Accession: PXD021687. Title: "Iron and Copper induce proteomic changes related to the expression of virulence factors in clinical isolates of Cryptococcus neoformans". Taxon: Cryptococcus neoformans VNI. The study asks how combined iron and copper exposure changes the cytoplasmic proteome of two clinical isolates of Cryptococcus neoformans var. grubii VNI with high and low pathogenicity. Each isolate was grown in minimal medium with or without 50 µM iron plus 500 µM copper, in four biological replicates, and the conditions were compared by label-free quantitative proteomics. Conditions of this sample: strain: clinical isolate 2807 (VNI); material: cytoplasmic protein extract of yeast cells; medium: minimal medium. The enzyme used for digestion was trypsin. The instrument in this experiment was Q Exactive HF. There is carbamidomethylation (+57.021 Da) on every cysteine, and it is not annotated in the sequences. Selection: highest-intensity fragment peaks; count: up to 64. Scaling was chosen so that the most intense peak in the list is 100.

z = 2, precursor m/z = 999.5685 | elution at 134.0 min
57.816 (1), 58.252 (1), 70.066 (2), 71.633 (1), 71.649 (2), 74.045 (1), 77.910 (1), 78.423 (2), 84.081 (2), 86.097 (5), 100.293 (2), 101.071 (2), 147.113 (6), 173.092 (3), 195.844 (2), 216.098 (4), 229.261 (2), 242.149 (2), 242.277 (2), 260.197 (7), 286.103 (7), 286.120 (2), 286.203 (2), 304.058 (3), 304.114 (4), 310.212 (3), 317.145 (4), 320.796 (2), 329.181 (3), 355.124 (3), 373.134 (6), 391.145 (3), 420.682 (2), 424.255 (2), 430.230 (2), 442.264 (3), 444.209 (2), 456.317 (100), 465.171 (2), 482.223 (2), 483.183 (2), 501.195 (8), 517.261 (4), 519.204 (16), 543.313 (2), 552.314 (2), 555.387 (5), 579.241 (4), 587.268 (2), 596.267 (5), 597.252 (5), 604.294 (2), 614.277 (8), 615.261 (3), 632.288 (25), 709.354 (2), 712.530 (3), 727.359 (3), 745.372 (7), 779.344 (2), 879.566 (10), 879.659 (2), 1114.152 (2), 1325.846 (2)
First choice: DSTSQIIFVQPNLVPVLK, 99%
PTMs: none; Calculated mass: 1997.1197 Da; Error: +1.4 ppm; Intensity explained: 77%; Bond coverage: 10 of 17; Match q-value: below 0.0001; Species: Cryptococcus neoformans
Annotated peaks:
m/z 70.066: imm(P)
m/z 84.081: imm(K-NH3)
m/z 86.097: imm(L/I)
m/z 101.071: imm(Q)
m/z 147.113: y1
m/z 216.098: int. SQ
m/z 242.149: int. QI
m/z 260.197: y2
m/z 286.103: b3-H2O
m/z 304.114: b3
m/z 310.212: int. LVP
m/z 317.145: int. TSQ
m/z 329.181: int. SQI
m/z 373.134: b4-H2O
m/z 391.145: b4
m/z 424.255: int. PNLV
m/z 430.230: int. TSQI
m/z 442.264: int. SQII
m/z 456.317: y4
m/z 501.195: b5-H2O
m/z 519.204: b5
m/z 555.387: y5
m/z 604.294: a6
m/z 614.277: b6-H2O
m/z 615.261: b6-NH3
m/z 632.288: b6
m/z 727.359: b7-H2O
m/z 745.372: b7
m/z 879.566: y8